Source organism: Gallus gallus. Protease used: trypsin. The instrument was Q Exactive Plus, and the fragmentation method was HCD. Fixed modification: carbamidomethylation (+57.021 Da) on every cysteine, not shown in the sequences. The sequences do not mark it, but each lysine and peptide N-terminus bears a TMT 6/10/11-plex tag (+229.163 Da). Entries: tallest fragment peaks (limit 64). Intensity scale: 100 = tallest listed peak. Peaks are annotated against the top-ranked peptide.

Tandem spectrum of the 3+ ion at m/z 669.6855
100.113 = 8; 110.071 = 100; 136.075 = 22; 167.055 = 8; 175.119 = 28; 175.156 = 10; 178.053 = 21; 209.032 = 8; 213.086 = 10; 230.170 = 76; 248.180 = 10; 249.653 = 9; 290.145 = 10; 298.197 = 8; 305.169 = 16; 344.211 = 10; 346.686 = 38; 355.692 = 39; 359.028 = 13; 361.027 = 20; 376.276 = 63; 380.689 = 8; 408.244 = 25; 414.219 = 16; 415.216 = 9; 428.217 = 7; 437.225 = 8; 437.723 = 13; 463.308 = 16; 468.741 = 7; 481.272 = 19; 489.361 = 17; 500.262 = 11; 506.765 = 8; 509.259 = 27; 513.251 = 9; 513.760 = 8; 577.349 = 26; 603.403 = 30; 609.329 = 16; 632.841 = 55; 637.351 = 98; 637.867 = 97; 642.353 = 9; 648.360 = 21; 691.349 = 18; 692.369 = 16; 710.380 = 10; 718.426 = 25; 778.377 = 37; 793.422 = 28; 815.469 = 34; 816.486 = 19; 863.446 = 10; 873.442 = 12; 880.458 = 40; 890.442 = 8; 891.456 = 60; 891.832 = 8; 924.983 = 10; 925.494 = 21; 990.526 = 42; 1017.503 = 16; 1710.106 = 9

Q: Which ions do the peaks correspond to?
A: y1 +K 376.28, y2 +S 463.31, y3 +N 577.35, y4 +D 692.37, y4^2 346.69, y5 +T 793.42, y6 +S 880.46, y7 +H 1017.50, y7^2 509.26, b5 691.35, b6 +S 778.38, b7 +L 891.46, b8 +V 990.53, y7-H2O^2 500.26, b7-H2O 873.44, imm. H 110.07, tag ion 230.17

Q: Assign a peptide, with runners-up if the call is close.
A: {"TSSGESLVHSTDNSK": "confident, 99%"}

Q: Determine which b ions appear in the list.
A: b5, b6, b7 and b8.